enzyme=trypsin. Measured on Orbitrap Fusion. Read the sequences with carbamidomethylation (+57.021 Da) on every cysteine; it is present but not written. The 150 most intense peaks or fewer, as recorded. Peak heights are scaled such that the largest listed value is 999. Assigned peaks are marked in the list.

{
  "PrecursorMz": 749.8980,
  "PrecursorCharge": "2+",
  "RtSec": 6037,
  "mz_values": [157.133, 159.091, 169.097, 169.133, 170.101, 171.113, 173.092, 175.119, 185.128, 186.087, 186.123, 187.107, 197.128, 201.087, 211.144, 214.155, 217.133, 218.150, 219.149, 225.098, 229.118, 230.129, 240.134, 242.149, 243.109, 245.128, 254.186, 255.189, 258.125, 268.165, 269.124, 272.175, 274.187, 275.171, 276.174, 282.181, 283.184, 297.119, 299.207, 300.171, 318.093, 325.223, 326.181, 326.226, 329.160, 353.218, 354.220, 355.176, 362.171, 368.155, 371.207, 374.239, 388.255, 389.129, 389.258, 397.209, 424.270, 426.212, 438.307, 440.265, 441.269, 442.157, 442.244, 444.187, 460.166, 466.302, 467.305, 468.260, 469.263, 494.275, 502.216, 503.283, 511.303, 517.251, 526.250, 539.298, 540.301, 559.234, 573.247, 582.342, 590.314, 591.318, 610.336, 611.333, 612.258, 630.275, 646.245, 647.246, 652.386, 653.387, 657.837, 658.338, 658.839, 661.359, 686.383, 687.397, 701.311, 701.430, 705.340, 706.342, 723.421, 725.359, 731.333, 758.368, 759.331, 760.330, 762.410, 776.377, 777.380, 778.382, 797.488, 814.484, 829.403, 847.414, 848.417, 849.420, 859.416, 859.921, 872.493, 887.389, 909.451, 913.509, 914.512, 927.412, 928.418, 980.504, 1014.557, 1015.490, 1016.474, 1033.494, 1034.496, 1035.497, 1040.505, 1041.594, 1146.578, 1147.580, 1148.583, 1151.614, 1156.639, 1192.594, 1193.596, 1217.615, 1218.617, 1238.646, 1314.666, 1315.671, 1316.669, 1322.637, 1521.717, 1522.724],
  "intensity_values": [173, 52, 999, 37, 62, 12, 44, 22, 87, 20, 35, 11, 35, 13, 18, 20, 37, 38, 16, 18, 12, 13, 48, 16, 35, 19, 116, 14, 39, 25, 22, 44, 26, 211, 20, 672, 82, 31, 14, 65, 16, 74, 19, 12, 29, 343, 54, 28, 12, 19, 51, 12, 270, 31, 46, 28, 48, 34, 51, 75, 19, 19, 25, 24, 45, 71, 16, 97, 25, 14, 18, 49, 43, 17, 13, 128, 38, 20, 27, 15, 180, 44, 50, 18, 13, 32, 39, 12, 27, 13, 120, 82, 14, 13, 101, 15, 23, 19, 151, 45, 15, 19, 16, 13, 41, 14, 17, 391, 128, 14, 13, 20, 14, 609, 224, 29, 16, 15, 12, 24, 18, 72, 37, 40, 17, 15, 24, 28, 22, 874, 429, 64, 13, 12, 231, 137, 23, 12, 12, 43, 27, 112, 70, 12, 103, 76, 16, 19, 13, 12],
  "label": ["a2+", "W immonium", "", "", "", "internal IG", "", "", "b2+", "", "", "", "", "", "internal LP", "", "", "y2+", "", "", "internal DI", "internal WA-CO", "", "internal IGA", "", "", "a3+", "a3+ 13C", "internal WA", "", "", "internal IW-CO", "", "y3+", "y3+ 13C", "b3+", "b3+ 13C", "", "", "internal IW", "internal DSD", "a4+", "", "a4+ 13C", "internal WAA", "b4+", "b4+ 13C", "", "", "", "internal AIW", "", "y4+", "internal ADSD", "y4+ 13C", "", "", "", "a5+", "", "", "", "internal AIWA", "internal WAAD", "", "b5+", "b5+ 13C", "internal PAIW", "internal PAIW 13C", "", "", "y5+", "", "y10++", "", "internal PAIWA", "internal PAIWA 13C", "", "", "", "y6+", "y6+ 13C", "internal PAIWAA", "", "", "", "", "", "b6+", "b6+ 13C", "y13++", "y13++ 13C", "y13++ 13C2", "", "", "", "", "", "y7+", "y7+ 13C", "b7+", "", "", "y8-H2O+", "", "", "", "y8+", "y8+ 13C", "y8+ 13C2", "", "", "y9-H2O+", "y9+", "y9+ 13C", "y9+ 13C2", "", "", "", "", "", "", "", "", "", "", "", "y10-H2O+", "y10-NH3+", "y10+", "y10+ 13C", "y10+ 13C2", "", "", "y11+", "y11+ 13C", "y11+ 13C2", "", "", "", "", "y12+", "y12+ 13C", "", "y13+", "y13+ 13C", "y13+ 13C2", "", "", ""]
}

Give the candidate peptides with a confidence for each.
ALPAIWAADSDIGAK [confident]
Likely interfering peptide: APVEVFHEALDNIKPSVEVR/3 at m/z 750.40, with 169.097 b2+, 175.119 y1+, 268.165 b3+, 274.187 y2+, 397.209 b4+, 686.383 y6+, 909.451 b8+, 1322.637 b12+